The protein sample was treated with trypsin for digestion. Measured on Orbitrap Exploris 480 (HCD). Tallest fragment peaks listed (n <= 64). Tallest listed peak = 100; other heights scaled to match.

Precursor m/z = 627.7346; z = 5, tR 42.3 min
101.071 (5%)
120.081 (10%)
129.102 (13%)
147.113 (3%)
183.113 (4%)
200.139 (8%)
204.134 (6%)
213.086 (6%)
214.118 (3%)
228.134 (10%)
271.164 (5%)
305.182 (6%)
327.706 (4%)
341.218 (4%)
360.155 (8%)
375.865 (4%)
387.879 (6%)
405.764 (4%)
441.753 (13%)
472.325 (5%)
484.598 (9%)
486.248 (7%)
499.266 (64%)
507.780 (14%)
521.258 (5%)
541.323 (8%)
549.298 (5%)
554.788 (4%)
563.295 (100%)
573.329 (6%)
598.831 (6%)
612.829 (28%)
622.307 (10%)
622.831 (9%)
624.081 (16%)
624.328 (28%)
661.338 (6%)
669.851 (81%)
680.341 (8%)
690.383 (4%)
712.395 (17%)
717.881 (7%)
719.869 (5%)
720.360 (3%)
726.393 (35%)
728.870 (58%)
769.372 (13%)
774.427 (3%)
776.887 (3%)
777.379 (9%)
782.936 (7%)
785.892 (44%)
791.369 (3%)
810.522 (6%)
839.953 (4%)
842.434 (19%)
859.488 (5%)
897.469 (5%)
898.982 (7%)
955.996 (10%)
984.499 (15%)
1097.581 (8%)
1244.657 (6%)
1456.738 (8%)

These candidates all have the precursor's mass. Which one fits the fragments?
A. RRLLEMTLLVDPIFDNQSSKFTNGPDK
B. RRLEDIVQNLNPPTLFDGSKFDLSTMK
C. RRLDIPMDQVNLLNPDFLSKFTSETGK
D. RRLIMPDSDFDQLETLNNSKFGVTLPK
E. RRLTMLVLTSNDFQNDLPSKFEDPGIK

Candidate C. The b and y ions that match come to 1 for A, 2 for B, 33 for C, 4 for D and 2 for E.

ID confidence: very high, 99%
Marked peaks:
- 147.113: y1
- 204.134: y2
- 305.182: y3
- 521.258: y5
- 622.307: y6
- 769.372: y7
- 897.469: y8
- 984.499: y9
- 1097.581: y10
- 549.298: y10^2
- 1244.657: y11
- 622.831: y11^2
- 680.341: y12^2
- 1456.738: y13
- 728.870: y13^2
- 486.248: y13^3
- 785.892: y14^2
- 842.434: y15^2
- 898.982: y16^2
- 955.996: y17^2
- 541.323: b4
- 271.164: b4^2
- 327.706: b5^2
- 441.753: b7^2
- 499.266: b8^2
- 563.295: b9^2
- 375.865: b9^3
- 612.829: b10^2
- 669.851: b11^2
- 726.393: b12^2
- 484.598: b12^3
- 782.936: b13^2
- 839.953: b14^2
- 129.102: y1-H2O
- 719.869: y13-H2O^2
- 720.360: y13-NH3^2
- 776.887: y14-H2O^2
- 777.379: y14-NH3^2
- 661.338: b11-NH3^2
- 717.881: b12-NH3^2
- 774.427: b13-NH3^2
- 624.328: prec-NH3^5
- 200.139: int(QV-CO)
- 213.086: int(PD)
- 214.118: int(VN)
- 228.134: int(QV)
- 341.218: int(NLL)
- 360.155: int(PDF)
- 101.071: immonium Q
- 120.081: immonium F